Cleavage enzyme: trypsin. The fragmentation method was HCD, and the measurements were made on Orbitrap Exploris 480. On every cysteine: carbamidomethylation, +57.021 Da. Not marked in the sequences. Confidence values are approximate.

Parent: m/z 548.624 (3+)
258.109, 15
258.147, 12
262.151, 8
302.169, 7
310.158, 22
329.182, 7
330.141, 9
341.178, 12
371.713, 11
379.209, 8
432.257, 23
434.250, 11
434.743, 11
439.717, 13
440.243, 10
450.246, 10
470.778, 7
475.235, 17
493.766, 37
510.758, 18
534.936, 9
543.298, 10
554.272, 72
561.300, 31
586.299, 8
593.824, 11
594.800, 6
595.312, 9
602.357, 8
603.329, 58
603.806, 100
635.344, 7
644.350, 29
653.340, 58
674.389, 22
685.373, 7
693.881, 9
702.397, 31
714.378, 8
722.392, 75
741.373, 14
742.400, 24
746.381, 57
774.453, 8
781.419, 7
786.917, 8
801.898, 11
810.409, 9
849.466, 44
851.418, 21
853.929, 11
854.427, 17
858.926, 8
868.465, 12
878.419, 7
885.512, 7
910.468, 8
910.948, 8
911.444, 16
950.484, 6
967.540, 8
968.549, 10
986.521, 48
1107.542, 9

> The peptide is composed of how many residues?
The peptide has 15 residues.

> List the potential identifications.
AEGVTTVHFVPSMLR (0.99)

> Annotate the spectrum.
b3: 258.109
int GVT: 258.147
y5^2: 302.169
y8^2: 493.766
y9^2: 543.298
y5-17: 586.299
y10^2: 593.824
y5: 603.329
y11-18^2: 635.344
y11^2: 644.350
y6-17: 685.373
y12^2: 693.881
y6: 702.397
y13^2: 722.392
y14^2: 786.917
y7: 849.466
y8: 986.521